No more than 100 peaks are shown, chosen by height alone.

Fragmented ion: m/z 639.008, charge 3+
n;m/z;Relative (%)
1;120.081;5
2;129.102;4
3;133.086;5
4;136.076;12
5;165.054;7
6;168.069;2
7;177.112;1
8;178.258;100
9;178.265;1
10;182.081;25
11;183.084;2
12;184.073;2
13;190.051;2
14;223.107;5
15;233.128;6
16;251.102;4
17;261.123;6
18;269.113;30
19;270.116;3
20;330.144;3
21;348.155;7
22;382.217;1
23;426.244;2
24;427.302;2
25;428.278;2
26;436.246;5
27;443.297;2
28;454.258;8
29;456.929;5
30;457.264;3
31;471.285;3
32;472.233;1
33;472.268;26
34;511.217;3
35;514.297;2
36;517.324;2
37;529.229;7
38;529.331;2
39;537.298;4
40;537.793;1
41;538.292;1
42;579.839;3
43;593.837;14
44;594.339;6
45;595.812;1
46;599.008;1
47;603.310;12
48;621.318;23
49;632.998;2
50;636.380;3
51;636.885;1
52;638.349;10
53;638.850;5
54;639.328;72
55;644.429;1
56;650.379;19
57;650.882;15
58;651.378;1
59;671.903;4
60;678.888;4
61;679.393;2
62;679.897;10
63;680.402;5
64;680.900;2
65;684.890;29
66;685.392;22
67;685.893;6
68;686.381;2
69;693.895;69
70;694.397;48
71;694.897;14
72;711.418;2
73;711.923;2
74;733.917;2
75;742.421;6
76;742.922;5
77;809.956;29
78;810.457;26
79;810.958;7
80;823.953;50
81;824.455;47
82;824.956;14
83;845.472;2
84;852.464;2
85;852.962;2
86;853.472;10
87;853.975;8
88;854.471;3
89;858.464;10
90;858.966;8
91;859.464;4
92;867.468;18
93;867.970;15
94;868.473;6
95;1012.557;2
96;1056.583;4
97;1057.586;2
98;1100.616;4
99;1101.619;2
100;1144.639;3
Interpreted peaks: y1 = 182.081 | y2 = 269.113 | y4 = 529.229 | b10^2 = 537.298 | b11^2 = 593.837 | b12^2 = 650.379 | b13^2 = 693.895 | b14^2 = 742.421 | b15^2 = 823.953 | b16^2 = 867.468 | y2-18 = 251.102 | y4-18 = 511.217 | b13-18^2 = 684.890 | b16-18^2 = 858.464 | parent-18^3 = 632.998 | PY-28 internal = 233.128 | PY internal = 261.123 | SPY-18 internal = 330.144 | SPY internal = 348.155 | imm(Y) = 136.076 | y1 iso1 = 183.084 | y2 iso1 = 270.116 | b11^2 iso1 = 594.339 | b12^2 iso1 = 650.882 | b12^2 iso2 = 651.378 | b13-18^2 iso1 = 685.392 | b13-18^2 iso2 = 685.893 | b13^2 iso1 = 694.397 | b13^2 iso2 = 694.897 | b14^2 iso1 = 742.922 | b15^2 iso1 = 824.455 | b15^2 iso2 = 824.956 | b16-18^2 iso1 = 858.966 | b16-18^2 iso2 = 859.464 | b16^2 iso1 = 867.970 | b16^2 iso2 = 868.473
Putative peptide: SGPRRYTIAALLSPYSY
ID confidence: 90%
Modifications: none
Formula: C88H135N23O25
Calculated mass: 1913.9999 Da
Intensity explained: 53%
Backbone bonds with an ion: 7 of 16
Source protein: Transthyretin (TTR, P02766)
Residues: 120-136

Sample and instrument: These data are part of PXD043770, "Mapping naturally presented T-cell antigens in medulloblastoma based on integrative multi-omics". Sample source (organism): Homo sapiens. Conditions of this sample: material: brain tumor tissue; clinical group: medulloblastoma; extract: HLA class II immunoprecipitation (Tü39 and L243). The experiment did not involve protease digestion of the sample. The mass spectrometer used was Orbitrap Fusion Lumos, with HCD as the fragmentation method.